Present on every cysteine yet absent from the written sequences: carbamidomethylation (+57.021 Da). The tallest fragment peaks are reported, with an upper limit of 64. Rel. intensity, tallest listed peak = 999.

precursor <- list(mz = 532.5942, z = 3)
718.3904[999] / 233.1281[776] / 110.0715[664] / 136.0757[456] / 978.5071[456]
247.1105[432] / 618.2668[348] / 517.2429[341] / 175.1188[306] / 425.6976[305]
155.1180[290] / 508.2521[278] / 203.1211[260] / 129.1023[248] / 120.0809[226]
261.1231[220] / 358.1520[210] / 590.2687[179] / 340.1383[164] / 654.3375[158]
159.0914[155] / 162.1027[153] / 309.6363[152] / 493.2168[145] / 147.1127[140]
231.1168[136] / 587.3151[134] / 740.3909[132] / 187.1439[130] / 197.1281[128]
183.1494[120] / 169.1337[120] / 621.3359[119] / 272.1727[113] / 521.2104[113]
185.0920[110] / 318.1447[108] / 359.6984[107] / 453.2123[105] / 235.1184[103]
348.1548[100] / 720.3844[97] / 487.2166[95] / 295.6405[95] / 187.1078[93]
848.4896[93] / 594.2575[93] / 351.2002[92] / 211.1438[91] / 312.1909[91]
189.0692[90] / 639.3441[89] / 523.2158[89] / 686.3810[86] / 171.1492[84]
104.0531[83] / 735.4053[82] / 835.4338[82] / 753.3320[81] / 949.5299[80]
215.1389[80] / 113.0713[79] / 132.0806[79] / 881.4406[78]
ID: PYGYHPYPLTMTR
P(correct): 99%
Modifications: none
Formula: C75H106N18O19S
Calculated monoisotopic mass: 1594.7602 Da
Mass error: +0.3 ppm
Matched intensity: 53%
Bonds covered: 7 of 12
Protein: Alpha-2-macroglobulin (LOC106612537, A0ABM3FAY5)
Protein positions: 712-724
Organism: Salmo salar
Peaks accounted for: y1+ (175.1188), y4+ (508.2521), y5+ (621.3359), y6+ (718.3904), y6++ (359.6984), y8+ (978.5071), b2+ (261.1231), b3+ (318.1447), b5+ (618.2668), b5++ (309.6363), a2+ (233.1281), a5+ (590.2687), int. PL-CO (183.1494), int. LT-CO (187.1439), int. LT-H2O (197.1281), int. PL (211.1438), int. LT (215.1389), int. HP (235.1184), int. PLT (312.1909), int. GYH (358.1520), int. YGYH (521.2104), imm M (104.0531), imm H (110.0715), imm Y (136.0757)

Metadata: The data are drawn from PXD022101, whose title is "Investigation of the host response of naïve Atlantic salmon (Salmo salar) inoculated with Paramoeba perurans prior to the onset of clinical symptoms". Organism(s): Salmo salar. The protease used was trypsin. Spectra were acquired by HCD fragmentation; the instrument was Q Exactive.